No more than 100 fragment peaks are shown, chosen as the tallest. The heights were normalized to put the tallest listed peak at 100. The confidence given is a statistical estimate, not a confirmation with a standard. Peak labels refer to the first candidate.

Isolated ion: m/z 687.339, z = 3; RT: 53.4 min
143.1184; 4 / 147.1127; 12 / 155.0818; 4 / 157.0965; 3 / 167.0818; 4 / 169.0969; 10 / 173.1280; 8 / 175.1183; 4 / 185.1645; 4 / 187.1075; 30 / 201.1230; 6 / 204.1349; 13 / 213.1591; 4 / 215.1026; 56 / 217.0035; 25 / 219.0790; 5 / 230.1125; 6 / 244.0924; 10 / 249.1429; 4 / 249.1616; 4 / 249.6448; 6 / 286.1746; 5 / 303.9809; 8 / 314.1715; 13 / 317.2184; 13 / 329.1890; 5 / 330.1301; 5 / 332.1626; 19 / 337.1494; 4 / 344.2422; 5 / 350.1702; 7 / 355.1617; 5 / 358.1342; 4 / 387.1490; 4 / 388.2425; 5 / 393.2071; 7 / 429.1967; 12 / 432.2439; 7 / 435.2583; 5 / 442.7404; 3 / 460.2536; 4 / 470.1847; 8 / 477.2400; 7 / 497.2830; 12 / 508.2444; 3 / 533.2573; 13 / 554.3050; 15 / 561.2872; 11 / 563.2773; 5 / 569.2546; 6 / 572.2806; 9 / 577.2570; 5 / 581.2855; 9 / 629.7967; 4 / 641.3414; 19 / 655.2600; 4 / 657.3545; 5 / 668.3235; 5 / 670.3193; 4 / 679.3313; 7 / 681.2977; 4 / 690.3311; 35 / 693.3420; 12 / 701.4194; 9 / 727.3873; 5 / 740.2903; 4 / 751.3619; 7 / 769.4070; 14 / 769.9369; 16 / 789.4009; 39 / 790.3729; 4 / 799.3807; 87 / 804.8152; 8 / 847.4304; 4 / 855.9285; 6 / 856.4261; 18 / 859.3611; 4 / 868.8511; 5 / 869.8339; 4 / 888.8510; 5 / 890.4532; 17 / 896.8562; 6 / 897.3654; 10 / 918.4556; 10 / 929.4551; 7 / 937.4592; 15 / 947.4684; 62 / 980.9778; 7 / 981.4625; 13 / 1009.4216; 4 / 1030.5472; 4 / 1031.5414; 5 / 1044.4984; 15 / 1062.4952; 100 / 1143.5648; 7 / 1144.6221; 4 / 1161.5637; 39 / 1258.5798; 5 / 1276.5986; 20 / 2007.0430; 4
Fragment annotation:
y1+ 175.1183
y3+ 388.2425
y9++ 508.2444
y12++ 693.3420
y14++ 799.3807
y15++ 855.9285
y16++ 937.4592
y17++ 980.9778
b2+ 187.1075
b3+ 350.1702
y14-H2O++ 790.3729
b2-H2O+ 169.0969
b3-H2O+ 332.1626
Shortlist:
  VSYIPDEQITQGPEN(deam)GRR (0.50)
  VSYIPDEQITQ(deam)GPENGRR (0.35)
The site of the modification is ambiguous.
Precursor neutral mass: 2058.995 Da

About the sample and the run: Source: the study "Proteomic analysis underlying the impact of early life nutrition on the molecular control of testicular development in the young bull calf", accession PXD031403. Organism of origin: Bos taurus. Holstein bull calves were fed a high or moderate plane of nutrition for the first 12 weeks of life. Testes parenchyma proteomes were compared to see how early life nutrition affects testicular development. Sample details: material: testes parenchyma. Protein cleavage by trypsin. MS/MS on Q Exactive, fragmentation by HCD.